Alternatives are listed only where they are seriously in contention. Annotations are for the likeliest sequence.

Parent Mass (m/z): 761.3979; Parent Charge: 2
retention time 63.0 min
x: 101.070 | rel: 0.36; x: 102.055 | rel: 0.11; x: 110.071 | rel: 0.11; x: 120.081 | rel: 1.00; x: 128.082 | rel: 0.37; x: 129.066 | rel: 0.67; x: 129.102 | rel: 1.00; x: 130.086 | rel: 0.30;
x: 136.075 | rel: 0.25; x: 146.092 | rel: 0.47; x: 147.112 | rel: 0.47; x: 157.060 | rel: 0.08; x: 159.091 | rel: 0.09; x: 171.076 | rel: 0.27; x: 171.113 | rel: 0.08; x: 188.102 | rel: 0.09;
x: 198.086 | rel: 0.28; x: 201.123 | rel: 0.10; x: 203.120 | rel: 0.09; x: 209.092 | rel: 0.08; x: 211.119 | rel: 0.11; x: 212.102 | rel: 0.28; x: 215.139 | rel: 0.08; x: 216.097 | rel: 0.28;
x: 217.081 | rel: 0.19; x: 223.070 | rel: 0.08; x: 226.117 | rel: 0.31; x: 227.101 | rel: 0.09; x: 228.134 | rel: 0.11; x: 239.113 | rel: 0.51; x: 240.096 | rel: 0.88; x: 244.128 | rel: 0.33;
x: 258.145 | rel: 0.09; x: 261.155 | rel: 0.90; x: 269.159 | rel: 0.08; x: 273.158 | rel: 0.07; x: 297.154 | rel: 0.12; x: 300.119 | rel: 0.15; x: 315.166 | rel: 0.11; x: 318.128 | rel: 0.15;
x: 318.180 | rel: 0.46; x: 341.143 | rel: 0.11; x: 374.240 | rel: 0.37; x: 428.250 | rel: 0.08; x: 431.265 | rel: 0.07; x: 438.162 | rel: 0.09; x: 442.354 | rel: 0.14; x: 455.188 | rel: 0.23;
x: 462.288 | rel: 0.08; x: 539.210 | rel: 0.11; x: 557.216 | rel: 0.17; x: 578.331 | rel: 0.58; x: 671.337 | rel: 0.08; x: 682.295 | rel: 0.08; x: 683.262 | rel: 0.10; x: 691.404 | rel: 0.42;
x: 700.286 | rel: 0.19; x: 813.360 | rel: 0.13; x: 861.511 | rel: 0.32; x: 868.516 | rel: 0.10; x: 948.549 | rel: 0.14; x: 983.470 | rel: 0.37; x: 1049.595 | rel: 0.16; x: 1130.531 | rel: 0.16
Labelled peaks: 101.070 is a1, 120.081 is immonium F, 129.102 is y1-H2O, 130.086 is y1-NH3, 147.112 is y1, 171.113 is internal-GI, 217.081 is internal-TD, 228.134 is internal-IN, 239.113 is b2-H2O, 240.096 is b2-NH3, 244.128 is y2-NH3, 258.145 is internal-SGI, 261.155 is y2, 300.119 is internal-TDT-H2O, 318.128 is internal-TDT, 318.180 is internal-LGF, 341.143 is b3-NH3, 374.240 is y3, 431.265 is y8++, 455.188 is b4-H2O, 557.216 is b5-NH3, 578.331 is y5, 691.404 is y6, 700.286 is b7-H2O, 813.360 is b8-H2O, 861.511 is y8, 948.549 is y9, 983.470 is b10-H2O, 1049.595 is y10, 1130.531 is b11-H2O
Top hit: QQTDTSGILGFINK
Confidence in the match: 0.99
Mods: none
Formula: C66H108N18O23
Calculated mass: 1520.7835 Da
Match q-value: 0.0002
Protein match: PPM-type phosphatase domain-containing protein (HMPREF9195_01936, A0AA87TEH6)
Measured neutral mass: 1520.781 Da

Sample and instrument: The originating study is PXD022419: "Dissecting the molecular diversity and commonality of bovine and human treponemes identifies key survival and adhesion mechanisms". enzyme=trypsin. MS used: Q Exactive.